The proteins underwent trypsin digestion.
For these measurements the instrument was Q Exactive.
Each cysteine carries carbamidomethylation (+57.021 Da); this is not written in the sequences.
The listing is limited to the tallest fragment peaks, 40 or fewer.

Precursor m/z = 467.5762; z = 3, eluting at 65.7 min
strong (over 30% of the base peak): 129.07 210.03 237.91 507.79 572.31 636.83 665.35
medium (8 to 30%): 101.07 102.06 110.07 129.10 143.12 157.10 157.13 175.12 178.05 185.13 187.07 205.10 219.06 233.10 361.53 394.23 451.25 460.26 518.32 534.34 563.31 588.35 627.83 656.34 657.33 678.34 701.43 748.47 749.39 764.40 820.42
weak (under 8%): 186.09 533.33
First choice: AGEELNLVDRER - secure, 99%
Mass error: +0.9 ppm | Backbone bonds with an ion: 8 of 11 | Neutral mass: 1399.707 Da | Order not fixed by the main ion series: L7-D9, R10-E11
Explained peaks:
665.35 → y11++
572.31 → y9++
636.83 → y10++
507.79 → y8++
129.07 → b2
451.25 → y7++
175.12 → y1
102.06 → imm. E
101.07 → a2
563.31 → y9-H2O++
187.07 → internal GE
460.26 → y3
627.83 → y10-H2O++
394.23 → y6++
657.33 → y5-NH3